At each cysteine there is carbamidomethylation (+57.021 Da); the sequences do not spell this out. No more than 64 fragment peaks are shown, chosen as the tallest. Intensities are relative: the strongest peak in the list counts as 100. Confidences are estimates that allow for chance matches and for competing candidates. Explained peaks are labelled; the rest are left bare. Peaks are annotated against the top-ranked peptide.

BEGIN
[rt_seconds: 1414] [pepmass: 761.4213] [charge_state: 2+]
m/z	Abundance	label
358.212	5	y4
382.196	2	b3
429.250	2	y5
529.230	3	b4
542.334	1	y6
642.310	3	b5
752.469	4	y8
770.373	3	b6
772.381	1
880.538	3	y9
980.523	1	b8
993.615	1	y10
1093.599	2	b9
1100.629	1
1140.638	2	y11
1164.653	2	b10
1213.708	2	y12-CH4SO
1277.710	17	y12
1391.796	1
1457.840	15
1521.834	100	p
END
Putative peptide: MLHM(ox)IQPLLAPGGK, secure
Modified residues: oxidation on M4 | Calculated mass: 1520.8207 Da | Bond coverage: 8 of 13 | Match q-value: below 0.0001 | Protein: Isoamyl acetate-hydrolyzing esterase 1 (AM587_10006427, W2MNL8) | Location: 112-125 | Protein's organism: Phytophthora nicotianae | Observed mass: 1520.828 Da | Order not shown by the fragments: M1-L2, P7-L8, P11-K14

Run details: The specimen is from Phytophthora nicotianae. Recorded for this sample: material: zoospore flagella membrane fraction; time: zoospore stage; medium: V8 liquid medium, then 2% water agar for 7 days, zoospores released in water; extract: membrane-enriched (Mem-PER), SDS-PAGE gel band in-gel tryptic digest. The peptides result from digestion with trypsin. Instrument used: timsTOF Pro.